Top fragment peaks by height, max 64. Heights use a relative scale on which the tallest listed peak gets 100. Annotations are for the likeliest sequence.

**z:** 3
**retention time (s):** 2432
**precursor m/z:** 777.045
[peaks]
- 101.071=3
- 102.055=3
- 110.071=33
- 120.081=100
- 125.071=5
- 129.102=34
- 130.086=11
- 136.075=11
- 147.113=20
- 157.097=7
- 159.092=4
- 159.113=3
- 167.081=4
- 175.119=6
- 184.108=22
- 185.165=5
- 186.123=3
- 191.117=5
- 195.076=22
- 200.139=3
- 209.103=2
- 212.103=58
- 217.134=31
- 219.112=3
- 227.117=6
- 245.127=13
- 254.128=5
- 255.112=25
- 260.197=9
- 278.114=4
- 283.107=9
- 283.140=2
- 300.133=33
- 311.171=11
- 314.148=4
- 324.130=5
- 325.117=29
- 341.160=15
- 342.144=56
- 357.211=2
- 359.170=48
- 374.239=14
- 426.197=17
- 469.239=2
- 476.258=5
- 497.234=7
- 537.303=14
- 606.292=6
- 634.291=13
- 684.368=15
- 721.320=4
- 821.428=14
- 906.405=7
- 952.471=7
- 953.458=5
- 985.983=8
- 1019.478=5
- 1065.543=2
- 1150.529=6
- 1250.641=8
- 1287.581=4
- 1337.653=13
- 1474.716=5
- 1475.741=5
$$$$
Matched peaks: 120.08 -> immonium F, 212.10 -> b2, 342.14 -> b3-NH3, 359.17 -> b3, 129.10 -> y1-H2O, 110.07 -> immonium H, 217.13 -> int(PF-CO), 184.11 -> a2, 195.08 -> b2-NH3, 147.11 -> y1, 426.20 -> int(PNVD), 684.37 -> y5, 341.16 -> b3-H2O, 821.43 -> y6, 537.30 -> y4, 374.24 -> y3, 634.29 -> int(PNVDAH), 1337.65 -> y11, 245.13 -> int(PF), 311.17 -> int(PNV), 136.08 -> immonium Y, 130.09 -> y1-NH3, 260.20 -> y2, 1250.64 -> y10, 985.98 -> y17++, 952.47 -> y7, 497.23 -> int(PNVDA), 1474.72 -> y12, 324.13 -> int(DAH), 278.11 -> int(YN), 101.07 -> immonium Q, 1065.54 -> y8, 357.21 -> y3-NH3, 209.10 -> int(AH)
Peptide: NPFPNVDAHSGQLMHFYNLK 0.99
Mods: none | Monoisotopic mass: 2328.1110 Da | Intensity explained: 75% | Observed mass: 2328.113 Da | Order taken from the database: N1-P2, P4-A8, G11-Q12

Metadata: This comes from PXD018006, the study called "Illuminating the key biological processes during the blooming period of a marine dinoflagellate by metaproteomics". Species: Prorocentrum donghaiense. Conditions of this sample: material: cells (field phytoplankton); setting: coastal sea, dinoflagellate bloom area; extract: tryptic peptides, high-pH reversed-phase fraction. The digestion used trypsin. Fragmentation was carried out by HCD, with Q Exactive HF as the instrument.